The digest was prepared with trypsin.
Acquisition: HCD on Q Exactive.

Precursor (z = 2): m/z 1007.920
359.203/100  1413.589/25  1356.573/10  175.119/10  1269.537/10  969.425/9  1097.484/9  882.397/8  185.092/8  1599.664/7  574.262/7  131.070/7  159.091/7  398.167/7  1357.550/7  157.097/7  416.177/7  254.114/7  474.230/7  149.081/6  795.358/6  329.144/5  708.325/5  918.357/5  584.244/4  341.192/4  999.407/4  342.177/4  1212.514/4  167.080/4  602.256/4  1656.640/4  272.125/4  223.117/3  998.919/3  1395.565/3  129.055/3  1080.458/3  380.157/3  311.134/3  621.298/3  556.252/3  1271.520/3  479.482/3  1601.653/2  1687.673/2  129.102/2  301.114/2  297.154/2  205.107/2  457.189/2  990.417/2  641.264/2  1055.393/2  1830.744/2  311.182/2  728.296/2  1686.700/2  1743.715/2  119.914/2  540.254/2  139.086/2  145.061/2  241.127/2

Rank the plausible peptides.
PSSGSWGSGDQSSSSFDPSR 0.99

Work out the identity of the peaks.
145.061: SG internal
157.097: a2
159.091: imm(W)
167.080: b2-H2O
175.119: y1
185.092: b2
254.114: b3-H2O
272.125: b3
301.114: GDQ internal
311.134: b4-H2O
329.144: b4
341.192: y3-H2O
342.177: y3-NH3
359.203: y3
398.167: b5-H2O
416.177: b5
474.230: y4
574.262: a6
584.244: b6-H2O
602.256: b6
621.298: y5
641.264: b7-H2O
708.325: y6
728.296: b8-H2O
795.358: y7
882.397: y8
918.357: b10
969.425: y9
998.919: parent-H2O++
999.407: parent-NH3++
1080.458: y10-NH3
1097.484: y10
1212.514: y11
1269.537: y12
1356.573: y13
1395.565: y14-H2O
1413.589: y14
1599.664: y15
1656.640: b17
1686.700: y16
1743.715: y17
1830.744: y18

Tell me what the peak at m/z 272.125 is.
m/z 272.125: b3, the first 3 residues (PSS), charge 1+.

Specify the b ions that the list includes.
b2, b3, b4, b5, b6, b10 and b17.

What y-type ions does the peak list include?
y1, y3, y4, y5, y6, y7, y8, y9, y10, y11, y12, y13, y14, y15, y16, y17 and y18.

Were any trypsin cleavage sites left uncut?
Count: 0.